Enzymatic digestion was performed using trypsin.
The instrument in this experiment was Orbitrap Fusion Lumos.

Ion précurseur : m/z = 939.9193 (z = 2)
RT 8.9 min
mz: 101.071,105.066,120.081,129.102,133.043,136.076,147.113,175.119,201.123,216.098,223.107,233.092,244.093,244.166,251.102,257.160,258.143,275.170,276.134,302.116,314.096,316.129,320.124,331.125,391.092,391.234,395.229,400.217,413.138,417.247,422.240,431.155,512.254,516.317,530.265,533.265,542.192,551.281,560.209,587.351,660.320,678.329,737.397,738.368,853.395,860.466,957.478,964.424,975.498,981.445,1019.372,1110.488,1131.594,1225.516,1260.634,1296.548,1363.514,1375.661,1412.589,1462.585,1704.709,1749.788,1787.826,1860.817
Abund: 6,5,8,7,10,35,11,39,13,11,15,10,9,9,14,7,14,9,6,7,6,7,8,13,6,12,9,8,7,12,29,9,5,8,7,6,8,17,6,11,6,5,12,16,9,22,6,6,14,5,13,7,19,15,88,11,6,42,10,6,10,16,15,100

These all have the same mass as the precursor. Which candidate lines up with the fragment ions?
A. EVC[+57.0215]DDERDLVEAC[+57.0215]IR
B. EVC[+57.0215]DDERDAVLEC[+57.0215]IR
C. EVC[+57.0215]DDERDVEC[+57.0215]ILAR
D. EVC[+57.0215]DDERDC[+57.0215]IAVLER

D

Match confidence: confident
Annotated peaks: 175.119 = y1+; 417.247 = y3+; 516.317 = y4+; 587.351 = y5+; 860.466 = y7+; 975.498 = y8+; 1131.594 = y9+; 1260.634 = y10+; 1375.661 = y11+; 1749.788 = y14+; 1019.372 = b8+; 1363.514 = b11+; 1462.585 = b12+; 1704.709 = b14+; 400.217 = y3-NH3+; 957.478 = y8-H2O+; 201.123 = a2+; 391.092 = C[+57.0215]DD internal; 133.043 = imm C(cam)